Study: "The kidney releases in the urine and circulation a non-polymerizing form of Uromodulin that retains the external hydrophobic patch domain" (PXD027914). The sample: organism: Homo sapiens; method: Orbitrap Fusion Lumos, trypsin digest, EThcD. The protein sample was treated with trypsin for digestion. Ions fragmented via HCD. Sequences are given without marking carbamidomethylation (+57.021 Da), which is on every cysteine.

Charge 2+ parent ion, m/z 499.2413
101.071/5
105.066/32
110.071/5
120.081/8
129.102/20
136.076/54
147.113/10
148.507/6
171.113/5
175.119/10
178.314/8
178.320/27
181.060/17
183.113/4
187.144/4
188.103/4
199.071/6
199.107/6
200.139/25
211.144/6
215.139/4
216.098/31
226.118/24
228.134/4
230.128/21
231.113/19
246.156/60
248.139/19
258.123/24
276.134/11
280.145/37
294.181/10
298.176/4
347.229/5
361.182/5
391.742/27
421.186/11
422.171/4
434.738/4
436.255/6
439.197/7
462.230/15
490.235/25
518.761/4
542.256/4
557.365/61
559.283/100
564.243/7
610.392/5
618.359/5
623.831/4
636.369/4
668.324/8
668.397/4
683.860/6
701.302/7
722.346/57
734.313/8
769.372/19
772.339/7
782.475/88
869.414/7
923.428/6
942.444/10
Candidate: QFYPTDAR
Conf.: high
Modifications: none; Monoisotopic mass: 996.4665 Da; Backbone bonds with an ion: 7 of 7; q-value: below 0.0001; Measured neutral mass: 996.468 Da; Residues the ladder does not order: none
Interpreted peaks: y5 at 559.283, y2 at 246.156, y6 at 722.346, imm(Y) at 136.076, y5++ at 280.145, parent-H2O++ at 490.235, b2-H2O at 258.123, a2 at 248.139, y4 at 462.230, b3-H2O at 421.186, b2 at 276.134, y1 at 175.119, b6-H2O at 734.313, imm(F) at 120.081, b3 at 439.197, y7 at 869.414, internal PT at 199.107, a1 at 101.071, y3 at 361.182, internal PT-CO at 171.113, y5-NH3 at 542.256, b3-NH3 at 422.171
Probable second peptide in the scan: KPTLLGLAHECQK (3+, m/z 498.94): y1 at 147.113, y4 at 564.243, b6 at 610.392, y5 at 701.302, y6 at 772.339, y8 at 942.444